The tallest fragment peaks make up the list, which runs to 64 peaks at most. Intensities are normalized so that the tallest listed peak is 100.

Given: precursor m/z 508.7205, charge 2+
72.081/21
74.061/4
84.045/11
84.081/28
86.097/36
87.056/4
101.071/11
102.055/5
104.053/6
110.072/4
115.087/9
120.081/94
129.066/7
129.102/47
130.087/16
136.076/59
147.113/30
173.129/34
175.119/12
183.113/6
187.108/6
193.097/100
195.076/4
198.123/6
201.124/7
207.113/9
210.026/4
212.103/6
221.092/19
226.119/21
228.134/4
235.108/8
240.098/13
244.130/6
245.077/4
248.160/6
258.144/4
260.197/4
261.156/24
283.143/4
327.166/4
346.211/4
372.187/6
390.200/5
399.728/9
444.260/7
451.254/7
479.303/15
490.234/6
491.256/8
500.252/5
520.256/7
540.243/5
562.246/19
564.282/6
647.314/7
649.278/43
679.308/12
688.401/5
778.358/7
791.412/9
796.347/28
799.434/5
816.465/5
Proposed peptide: GYFSGDENK (confidence 0.99)
PTMs: none; Monoisotopic mass: 1015.4247 Da; Precursor error: +1.7 ppm; Explained intensity: 60%; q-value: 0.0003; Source protein: M6 family metalloprotease domain protein (PBR_2754, D8DZ41); Protein positions: 716-724; Organism: Segatella baroniae; Residues the ladder does not order: G1-Y2, G5-D6
Peak annotations:
72.081/21 [?]
74.061/4 [?]
84.045/11 [imm. E-H2O]
84.081/28 [imm. K-NH3]
86.097/36 [?]
87.056/4 [imm. N]
101.071/11 [?]
102.055/5 [imm. E]
104.053/6 [?]
110.072/4 [?]
115.087/9 [?]
120.081/94 [imm. F]
129.066/7 [?]
129.102/47 [y1-H2O]
130.087/16 [y1-NH3]
136.076/59 [imm. Y]
147.113/30 [y1]
173.129/34 [?]
175.119/12 [?]
183.113/6 [?]
187.108/6 [?]
193.097/100 [a2]
195.076/4 [?]
198.123/6 [?]
201.124/7 [?]
207.113/9 [internal FS-CO]
210.026/4 [?]
212.103/6 [?]
221.092/19 [b2]
226.119/21 [?]
228.134/4 [?]
235.108/8 [internal FS]
240.098/13 [?]
244.130/6 [y2-NH3]
245.077/4 [internal DE]
248.160/6 [?]
258.144/4 [?]
260.197/4 [?]
261.156/24 [y2]
283.143/4 [?]
327.166/4 [?]
346.211/4 [?]
372.187/6 [y3-H2O]
390.200/5 [y3]
399.728/9 [?]
444.260/7 [?]
451.254/7 [?]
479.303/15 [?]
490.234/6 [?]
491.256/8 [?]
500.252/5 [?]
520.256/7 [?]
540.243/5 [?]
562.246/19 [y5]
564.282/6 [?]
647.314/7 [?]
649.278/43 [y6]
679.308/12 [?]
688.401/5 [?]
778.358/7 [?]
791.412/9 [?]
796.347/28 [y7]
799.434/5 [?]
816.465/5 [?]

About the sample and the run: Organism(s): Segatella baroniae B14. Sample details: strain: B14; material: cells; medium: M2-B. The proteins had been digested by trypsin. Mass spectrometer: Q Exactive HF. Fragmentation method: HCD.